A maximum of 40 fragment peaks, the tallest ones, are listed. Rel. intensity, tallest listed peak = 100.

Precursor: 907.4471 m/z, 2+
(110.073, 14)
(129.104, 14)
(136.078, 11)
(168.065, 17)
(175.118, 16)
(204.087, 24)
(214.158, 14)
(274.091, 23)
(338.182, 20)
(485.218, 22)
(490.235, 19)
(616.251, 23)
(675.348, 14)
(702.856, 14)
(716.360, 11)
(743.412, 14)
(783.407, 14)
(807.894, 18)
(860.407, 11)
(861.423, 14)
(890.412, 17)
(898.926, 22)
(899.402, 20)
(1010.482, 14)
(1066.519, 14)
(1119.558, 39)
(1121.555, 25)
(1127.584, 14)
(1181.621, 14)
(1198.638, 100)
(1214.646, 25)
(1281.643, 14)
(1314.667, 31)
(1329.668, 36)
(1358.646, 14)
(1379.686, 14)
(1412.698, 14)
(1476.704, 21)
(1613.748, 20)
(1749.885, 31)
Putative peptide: TVHM[Oxidation]MPMQVQVQVNR
How sure: good, 90%
Modified residues: oxidation on M4; Elemental formula: C75H128N24O22S3; Matched intensity: 39%; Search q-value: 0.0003; Protein: Mucin-2 (MUC2, Q02817); Residues: 4662-4676; Organism: Homo sapiens
Fragment annotation: imm(H) at 110.073 | y1 at 175.118 | b3 at 338.182 | b4 at 485.218 | b5 at 616.251 | y6 at 743.412 | precursor-17^2+ at 898.926 | y10-17 at 1181.621 | y10 at 1198.638 | y11 at 1329.668 | y12 at 1476.704 | y13 at 1613.748

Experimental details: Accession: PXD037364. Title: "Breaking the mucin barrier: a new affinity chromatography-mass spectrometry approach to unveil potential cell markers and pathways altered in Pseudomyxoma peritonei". The study covers Homo sapiens and Trypanosoma cruzi cruzi. Protease: trypsin. MS instrument: TripleTOF 6600.